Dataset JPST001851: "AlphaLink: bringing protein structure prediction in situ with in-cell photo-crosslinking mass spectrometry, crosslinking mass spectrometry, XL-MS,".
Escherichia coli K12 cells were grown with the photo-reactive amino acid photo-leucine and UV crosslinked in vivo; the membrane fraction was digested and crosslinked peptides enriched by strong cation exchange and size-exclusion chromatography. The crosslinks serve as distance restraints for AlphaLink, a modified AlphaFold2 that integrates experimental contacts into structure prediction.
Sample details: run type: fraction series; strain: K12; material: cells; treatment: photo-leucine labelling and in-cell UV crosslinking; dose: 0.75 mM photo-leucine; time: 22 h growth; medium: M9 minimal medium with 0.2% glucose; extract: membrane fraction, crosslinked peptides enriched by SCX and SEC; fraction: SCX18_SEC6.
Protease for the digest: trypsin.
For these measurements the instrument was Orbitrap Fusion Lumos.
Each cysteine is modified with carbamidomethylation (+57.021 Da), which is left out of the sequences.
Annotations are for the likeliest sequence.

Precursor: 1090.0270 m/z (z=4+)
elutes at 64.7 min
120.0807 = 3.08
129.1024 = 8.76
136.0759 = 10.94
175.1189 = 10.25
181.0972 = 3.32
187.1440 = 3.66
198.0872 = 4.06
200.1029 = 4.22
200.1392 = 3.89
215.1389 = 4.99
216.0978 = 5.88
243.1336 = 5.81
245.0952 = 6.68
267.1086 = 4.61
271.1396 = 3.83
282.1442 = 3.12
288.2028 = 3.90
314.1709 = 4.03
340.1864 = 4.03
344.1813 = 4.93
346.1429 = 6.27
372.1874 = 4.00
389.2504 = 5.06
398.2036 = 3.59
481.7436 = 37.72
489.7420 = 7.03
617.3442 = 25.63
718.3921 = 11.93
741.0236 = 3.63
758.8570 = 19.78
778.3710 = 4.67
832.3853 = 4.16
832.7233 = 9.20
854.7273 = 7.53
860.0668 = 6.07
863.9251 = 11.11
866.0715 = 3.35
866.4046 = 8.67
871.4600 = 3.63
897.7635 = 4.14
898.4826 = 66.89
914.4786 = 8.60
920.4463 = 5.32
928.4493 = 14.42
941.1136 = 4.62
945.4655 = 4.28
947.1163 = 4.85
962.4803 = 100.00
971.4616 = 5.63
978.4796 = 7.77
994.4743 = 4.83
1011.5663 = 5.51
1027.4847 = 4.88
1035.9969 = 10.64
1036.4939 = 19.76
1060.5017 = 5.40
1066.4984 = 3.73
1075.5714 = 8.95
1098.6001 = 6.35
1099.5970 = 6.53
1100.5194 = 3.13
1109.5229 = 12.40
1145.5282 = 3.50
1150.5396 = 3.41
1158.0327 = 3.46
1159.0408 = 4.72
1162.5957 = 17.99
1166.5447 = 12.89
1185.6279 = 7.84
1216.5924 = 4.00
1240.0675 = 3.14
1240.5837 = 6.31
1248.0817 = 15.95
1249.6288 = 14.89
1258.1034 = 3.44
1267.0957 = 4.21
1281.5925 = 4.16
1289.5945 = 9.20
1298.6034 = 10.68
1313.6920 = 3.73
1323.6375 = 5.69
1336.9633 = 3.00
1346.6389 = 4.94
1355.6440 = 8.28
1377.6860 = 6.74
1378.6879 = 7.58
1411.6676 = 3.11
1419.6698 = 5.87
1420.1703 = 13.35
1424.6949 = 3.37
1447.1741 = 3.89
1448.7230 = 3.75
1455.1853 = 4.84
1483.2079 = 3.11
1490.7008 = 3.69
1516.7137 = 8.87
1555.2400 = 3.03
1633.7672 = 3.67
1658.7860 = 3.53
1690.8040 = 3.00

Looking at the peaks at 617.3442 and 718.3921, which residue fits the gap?
The spacing comes out at 101.0479. That corresponds to threonine (T), residue mass 101.0477.

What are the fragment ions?
y1 = 175.1189, y2 = 288.2028, y3 = 389.2504, y5 = 617.3442, y6 = 718.3921, y8 = 962.4803, y8^2 = 481.7436, y9 = 1075.5714, y10 = 1162.5957, y11 = 1249.6288, y12 = 1377.6860, y13 = 1448.7230, b2 = 200.1392, b4 = 372.1874, b8 = 832.3853, b9 = 945.4655, b10 = 1060.5017, b11 = 1216.5924, b14 = 1516.7137, b14^2 = 758.8570, b16^2 = 863.9251, b17^2 = 928.4493, b19^2 = 1035.9969, b20^2 = 1109.5229, b21^2 = 1166.5447, b22^2 = 1248.0817, b23^2 = 1298.6034, b23^3 = 866.0715, b25^2 = 1419.6698, b26^2 = 1455.1853, b27^2 = 1490.7008, y8-CH4SO = 898.4826, y9-CH4SO = 1011.5663, y10-CH4SO = 1098.6001, y11-CH4SO = 1185.6279, y12-CH4SO = 1313.6920, b3-H2O^2 = 120.0807, b19-NH3^2 = 1027.4847, b20-H2O^2 = 1100.5194, b21-NH3^2 = 1158.0327, b23-H2O^2 = 1289.5945, b24-NH3^2 = 1346.6389, int(TL-CO) = 187.1440, int(SQ-H2O) = 198.0872, int(AQ) = 200.1029, int(TL) = 215.1389, int(SQ) = 216.0978, int(LE) = 243.1336, int(PM[Oxidation]) = 245.0952, int(AAQ) = 271.1396, int(ALE) = 314.1709, int(PIE) = 340.1864, int(TLE) = 344.1813, int(PM[Oxidation]T) = 346.1429, imm Y = 136.0759, b23^3 isotope = 866.4046, b19^2 isotope = 1036.4939, y10-CH4SO isotope = 1099.5970, y12 isotope = 1378.6879, b25^2 isotope = 1420.1703

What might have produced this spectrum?
  AKGDALEM[Oxidation]LDREGNPIESQFNYTLEAAQSSLPM[Oxidation]TPMTLR (very high)

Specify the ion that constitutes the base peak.
m/z 962.4803 corresponds to y8, i.e. the last 8 residues (PMTPMTLR), charge 1+.

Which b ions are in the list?
b2, b4, b8, b9, b10, b11, b14, b16, b17, b19, b20, b21, b22, b23, b25, b26 and b27.